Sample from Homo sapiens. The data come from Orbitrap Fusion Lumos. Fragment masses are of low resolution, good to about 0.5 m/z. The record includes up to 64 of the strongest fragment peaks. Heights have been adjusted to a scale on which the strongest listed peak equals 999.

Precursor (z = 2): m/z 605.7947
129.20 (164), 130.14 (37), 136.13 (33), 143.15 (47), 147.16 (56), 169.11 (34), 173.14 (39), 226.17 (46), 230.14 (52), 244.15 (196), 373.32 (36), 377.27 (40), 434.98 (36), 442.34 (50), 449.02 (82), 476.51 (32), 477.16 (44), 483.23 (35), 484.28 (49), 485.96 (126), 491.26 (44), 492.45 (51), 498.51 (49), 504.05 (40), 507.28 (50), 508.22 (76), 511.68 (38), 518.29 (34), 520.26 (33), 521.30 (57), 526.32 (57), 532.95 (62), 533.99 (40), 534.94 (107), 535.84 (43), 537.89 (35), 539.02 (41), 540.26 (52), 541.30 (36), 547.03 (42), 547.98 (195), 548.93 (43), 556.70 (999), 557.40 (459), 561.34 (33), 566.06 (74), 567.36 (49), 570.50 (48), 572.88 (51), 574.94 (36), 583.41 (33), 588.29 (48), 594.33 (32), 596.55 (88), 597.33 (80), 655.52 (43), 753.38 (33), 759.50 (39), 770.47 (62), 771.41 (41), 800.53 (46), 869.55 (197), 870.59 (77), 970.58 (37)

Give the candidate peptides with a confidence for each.
KNIVGDIES(ph)R [98%]

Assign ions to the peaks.
226.17  b(2)-NH3
244.15  y(2)-H3PO4
373.32  y(3)-H3PO4
556.70  precursor-H3PO4^2
596.55  precursor-H2O^2
869.55  b(8)

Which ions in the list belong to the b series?
b8.

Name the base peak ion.
m/z 556.70 is due to precursor-H3PO4^2, that is, the whole peptide after loss of phosphoric acid.

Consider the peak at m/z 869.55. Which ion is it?
The ion observed at m/z 869.55 is b(8). It represents the first 8 residues (KNIVGDIE), charge 1+.